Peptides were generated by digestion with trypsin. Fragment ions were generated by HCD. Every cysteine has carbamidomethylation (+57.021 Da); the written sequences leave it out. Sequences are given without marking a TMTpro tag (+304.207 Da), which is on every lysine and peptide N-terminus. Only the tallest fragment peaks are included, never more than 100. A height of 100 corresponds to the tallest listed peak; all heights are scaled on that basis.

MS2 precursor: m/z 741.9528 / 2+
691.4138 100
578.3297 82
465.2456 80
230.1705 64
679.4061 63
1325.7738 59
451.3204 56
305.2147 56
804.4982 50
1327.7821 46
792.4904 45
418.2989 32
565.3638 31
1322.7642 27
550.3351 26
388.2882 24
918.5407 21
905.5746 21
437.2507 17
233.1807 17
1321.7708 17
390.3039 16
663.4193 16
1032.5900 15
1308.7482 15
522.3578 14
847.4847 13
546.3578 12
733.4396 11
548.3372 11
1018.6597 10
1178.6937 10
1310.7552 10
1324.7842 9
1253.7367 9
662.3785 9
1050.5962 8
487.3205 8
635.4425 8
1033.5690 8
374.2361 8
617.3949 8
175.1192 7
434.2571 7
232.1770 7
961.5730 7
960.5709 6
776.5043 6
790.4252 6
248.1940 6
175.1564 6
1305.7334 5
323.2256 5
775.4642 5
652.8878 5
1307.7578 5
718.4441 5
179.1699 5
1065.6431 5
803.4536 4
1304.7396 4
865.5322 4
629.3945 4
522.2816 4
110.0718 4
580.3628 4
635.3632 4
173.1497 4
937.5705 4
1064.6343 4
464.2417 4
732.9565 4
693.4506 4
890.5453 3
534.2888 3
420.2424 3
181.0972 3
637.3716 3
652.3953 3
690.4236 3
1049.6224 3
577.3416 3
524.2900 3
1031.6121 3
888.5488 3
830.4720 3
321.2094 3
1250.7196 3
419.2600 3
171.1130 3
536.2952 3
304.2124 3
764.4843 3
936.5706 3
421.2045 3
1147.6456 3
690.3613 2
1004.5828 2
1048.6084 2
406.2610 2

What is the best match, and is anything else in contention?
CIIINNK
ID confidence: 99%
Also possible: nothing close

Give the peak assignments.
m/z 451.3204: y1
m/z 565.3638: y2
m/z 679.4061: y3
m/z 792.4904: y4
m/z 905.5746: y5
m/z 1018.6597: y6
m/z 465.2456: b1
m/z 578.3297: b2
m/z 691.4138: b3
m/z 804.4982: b4
m/z 918.5407: b5
m/z 1032.5900: b6
m/z 548.3372: y2-NH3
m/z 662.3785: y3-NH3
m/z 775.4642: y4-NH3
m/z 888.5488: y5-NH3
m/z 437.2507: a1
m/z 550.3351: a2
m/z 663.4193: a3
m/z 776.5043: a4
m/z 890.5453: a5
m/z 1004.5828: a6
m/z 733.4396: prec-NH3++
m/z 305.2147: tag ion